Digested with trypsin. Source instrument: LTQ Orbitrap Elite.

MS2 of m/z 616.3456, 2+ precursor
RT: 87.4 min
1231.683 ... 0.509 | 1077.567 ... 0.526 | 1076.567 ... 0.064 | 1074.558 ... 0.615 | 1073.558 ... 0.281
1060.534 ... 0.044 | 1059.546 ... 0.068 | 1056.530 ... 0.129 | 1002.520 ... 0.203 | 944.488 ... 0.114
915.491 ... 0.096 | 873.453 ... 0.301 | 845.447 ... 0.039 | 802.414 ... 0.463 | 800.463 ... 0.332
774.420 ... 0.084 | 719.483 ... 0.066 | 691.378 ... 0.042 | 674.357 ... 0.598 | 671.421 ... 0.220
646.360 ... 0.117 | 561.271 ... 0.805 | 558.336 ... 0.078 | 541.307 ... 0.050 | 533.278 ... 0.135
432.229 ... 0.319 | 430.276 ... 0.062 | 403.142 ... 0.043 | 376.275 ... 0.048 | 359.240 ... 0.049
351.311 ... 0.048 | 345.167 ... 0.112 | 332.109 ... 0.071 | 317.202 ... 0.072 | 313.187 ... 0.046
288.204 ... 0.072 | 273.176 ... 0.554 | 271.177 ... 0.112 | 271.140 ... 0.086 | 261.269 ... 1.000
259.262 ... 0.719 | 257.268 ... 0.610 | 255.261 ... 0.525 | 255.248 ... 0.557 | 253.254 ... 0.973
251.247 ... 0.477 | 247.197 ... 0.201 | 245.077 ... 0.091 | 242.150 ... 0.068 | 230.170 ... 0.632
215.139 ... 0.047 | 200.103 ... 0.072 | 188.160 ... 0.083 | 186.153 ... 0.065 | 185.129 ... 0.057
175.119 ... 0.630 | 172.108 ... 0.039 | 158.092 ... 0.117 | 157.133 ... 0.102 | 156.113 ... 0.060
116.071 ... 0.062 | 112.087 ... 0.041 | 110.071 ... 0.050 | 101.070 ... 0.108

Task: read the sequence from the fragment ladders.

With a charge of 2+, the precursor at m/z 616.3456 amounts to 1230.677 Da as a neutral molecule.

The y-ion series, read from the C-terminus, with a start of 19.018 (water plus a proton):
y1 175.119: +156.101 = R
y2 288.204: +113.085 = L/I
y3 359.240: +71.036 = A
y4 430.276: +71.036 = A
y5 558.336: +128.060 = Q
y6 671.421: +113.085 = L/I
y7 800.463: +129.042 = E
y8 915.491: +115.028 = D
Step from the final y ion to the whole peptide (MH+): 316.19 = S with the terminal +229.16

b ions read from the N-terminal end; the starting point is a proton (1.007):
b1 317.202: +316.195 = S with the terminal +229.16
b2 432.229: +115.027 = D
b3 561.271: +129.042 = E
b4 674.357: +113.086 = L/I
b5 802.414: +128.057 = Q
b6 873.453: +71.039 = A
b7 944.488: +71.035 = A
Last b ion to MH+ minus water: 269.19 = a gap (could be L/I + R, in either order)

Matched peptide: [TMT6plex]-SDEIQAAIR. Calculated mass: 1230.677 Da. The mass differences alone cannot distinguish L from I.

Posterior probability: 99%
Peaks accounted for:
- 101.070: imm. Q
- 112.087: imm. R-NH3
- 158.092: y1-NH3
- 175.119: y1
- 230.170: whole tag
- 271.140: internal-QAA
- 271.177: y2-NH3
- 288.204: y2
- 313.187: internal-IQA
- 317.202: b1
- 359.240: y3
- 430.276: y4
- 432.229: b2
- 533.278: a3
- 541.307: y5-NH3
- 558.336: y5
- 561.271: b3
- 646.360: a4
- 671.421: y6
- 674.357: b4
- 774.420: a5
- 800.463: y7
- 802.414: b5
- 873.453: b6
- 915.491: y8
- 944.488: b7
- 1231.683: p